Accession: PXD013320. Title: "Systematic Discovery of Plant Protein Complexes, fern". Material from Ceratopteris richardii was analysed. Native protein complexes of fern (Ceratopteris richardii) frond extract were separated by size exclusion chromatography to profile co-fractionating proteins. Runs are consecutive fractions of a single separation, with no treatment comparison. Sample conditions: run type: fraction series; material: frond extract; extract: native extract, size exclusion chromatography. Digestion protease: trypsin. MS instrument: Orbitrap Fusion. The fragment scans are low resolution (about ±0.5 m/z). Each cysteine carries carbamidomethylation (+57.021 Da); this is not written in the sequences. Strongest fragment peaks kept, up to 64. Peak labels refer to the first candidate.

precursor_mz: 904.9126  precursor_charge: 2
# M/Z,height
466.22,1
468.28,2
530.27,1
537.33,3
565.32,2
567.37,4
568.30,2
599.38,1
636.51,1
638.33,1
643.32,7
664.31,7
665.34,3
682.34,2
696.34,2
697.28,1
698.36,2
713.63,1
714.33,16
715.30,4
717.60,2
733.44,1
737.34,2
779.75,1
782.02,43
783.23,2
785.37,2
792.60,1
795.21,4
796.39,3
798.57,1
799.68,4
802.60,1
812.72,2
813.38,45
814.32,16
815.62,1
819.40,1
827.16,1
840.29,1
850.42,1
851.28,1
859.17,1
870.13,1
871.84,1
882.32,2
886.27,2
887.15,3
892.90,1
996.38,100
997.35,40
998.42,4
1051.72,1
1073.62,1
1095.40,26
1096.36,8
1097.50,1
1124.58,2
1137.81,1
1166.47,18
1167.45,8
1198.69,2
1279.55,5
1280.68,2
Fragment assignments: 996.38 -> y8; 1095.40 -> y9; 1166.47 -> y10; 1279.55 -> y11; 782.02 -> y13²⁺; 643.32 -> b5; 714.33 -> b6; 813.38 -> b7; 696.34 -> b6-H2O; 795.21 -> b7-H2O; 785.37 -> a7; 697.28 -> b6-H2O M+1; 715.30 -> b6 M+1; 796.39 -> b7-H2O M+1; 814.32 -> b7 M+1; 997.35 -> y8 M+1; 1096.36 -> y9 M+1; 1167.45 -> y10 M+1; 1280.68 -> y11 M+1
Best hit: DMPWLAVPYDDETTR
How sure: almost certain
Molecular formula: C80H117N19O27S
Calculated monoisotopic mass: 1807.8087 Da
Precursor mass error: +1.1 ppm
Matched intensity: 81%
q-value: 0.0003
Protein match: protein-disulfide reductase (KP509_32G016200, A0A8T2QR32)
Position in protein: 272-286
Stretches of unproven order: D1-M2, P3-W4, P8-R15